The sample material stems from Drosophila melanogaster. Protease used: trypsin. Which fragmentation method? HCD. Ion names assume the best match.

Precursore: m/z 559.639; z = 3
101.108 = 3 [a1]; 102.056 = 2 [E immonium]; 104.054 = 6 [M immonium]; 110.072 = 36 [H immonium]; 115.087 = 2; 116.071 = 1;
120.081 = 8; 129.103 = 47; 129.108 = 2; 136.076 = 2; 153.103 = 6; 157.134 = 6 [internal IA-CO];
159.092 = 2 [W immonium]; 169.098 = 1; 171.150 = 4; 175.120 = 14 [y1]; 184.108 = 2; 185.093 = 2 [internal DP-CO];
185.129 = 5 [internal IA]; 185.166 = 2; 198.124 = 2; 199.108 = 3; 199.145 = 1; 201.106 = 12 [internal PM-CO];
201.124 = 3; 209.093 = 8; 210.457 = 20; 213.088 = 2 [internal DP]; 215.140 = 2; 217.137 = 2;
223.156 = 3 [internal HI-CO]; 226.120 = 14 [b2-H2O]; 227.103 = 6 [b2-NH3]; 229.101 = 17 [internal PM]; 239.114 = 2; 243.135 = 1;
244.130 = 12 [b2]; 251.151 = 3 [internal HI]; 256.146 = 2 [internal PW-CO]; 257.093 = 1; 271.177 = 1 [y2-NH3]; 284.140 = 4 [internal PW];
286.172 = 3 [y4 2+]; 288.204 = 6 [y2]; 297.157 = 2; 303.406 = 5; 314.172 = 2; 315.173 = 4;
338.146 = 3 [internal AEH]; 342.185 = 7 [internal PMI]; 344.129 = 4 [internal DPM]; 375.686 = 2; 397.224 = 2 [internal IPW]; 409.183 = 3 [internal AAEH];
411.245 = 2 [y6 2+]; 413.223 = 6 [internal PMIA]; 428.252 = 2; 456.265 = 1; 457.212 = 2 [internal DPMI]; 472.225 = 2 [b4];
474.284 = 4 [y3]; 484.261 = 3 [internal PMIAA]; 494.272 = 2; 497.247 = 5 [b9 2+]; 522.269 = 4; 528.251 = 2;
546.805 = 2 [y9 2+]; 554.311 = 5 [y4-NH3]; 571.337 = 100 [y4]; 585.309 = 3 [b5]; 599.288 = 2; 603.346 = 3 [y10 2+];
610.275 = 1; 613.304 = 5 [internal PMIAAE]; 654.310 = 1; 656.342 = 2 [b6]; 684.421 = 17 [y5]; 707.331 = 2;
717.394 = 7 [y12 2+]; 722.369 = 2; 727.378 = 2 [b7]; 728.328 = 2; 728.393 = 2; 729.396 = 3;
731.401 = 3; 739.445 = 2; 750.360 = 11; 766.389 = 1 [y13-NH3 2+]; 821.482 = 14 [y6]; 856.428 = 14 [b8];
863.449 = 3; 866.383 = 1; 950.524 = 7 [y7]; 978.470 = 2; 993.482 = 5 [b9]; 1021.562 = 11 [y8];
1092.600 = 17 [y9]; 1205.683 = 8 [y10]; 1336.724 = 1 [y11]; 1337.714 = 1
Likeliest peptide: KDPMIAAEHIPWLR
Assignment confidence: confident
Alternative assignments: none found
Explained intensity: 69%
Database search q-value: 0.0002